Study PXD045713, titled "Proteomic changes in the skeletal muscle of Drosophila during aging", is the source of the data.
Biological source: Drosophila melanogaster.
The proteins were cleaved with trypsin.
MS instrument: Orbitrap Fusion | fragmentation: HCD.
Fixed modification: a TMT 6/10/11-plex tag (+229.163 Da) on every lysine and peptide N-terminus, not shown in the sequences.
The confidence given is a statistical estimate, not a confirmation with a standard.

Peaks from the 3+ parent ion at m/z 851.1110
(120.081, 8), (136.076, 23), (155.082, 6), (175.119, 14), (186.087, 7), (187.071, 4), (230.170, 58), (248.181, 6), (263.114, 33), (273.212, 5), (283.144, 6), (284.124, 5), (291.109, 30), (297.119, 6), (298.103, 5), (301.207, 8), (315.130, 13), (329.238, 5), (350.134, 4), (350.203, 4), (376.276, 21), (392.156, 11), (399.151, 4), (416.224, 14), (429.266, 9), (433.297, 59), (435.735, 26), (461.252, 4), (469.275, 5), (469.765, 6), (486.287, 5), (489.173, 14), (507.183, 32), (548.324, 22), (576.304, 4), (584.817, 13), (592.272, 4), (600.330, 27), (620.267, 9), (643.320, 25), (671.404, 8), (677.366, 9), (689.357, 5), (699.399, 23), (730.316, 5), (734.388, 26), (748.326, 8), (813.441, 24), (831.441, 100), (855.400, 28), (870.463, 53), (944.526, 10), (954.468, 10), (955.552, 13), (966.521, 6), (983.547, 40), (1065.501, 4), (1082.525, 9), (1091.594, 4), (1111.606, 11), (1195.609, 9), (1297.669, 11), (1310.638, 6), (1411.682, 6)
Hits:
- AQGNVNGIQGEYFLPGEDGK (secure, 99%)
PTMs: only the fixed ones | Elemental formula: C107[13C]8H177N27[15N]2O36 | Theoretical neutral mass: 2550.3120 Da | Precursor error: -0.3 ppm | Intensity explained: 65% | Bonds covered: 18 of 19 | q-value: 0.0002 | Measured neutral mass: 2550.311 Da
Interpreted peaks: 376.276 -> y1 +K, 433.297 -> y2 +G, 548.324 -> y3 +D, 677.366 -> y4 +E, 734.388 -> y5 +G, 831.441 -> y6 +P, 416.224 -> y6^2, 944.526 -> y7 +L, 1091.594 -> y8 +F, 301.207 -> b1 +A, 429.266 -> b2 +Q, 486.287 -> b3 +G, 600.330 -> b4 +N, 699.399 -> b5 +V, 813.441 -> b6 +N, 870.463 -> b7 +G, 983.547 -> b8 +I, 1111.606 -> b9 +Q, 1297.669 -> b11 +GE, 966.521 -> b8-17, 273.212 -> a1, 671.404 -> a5, 955.552 -> a8, 155.082 -> int PG, 186.087 -> int QG, 187.071 -> int GE, 284.124 -> int PGE, 297.119 -> int QGE-18, 315.130 -> int QGE, 350.134 -> int GEY, 399.151 -> int PGED, 120.081 -> immonium F, 136.076 -> immonium Y, 230.170 -> whole tag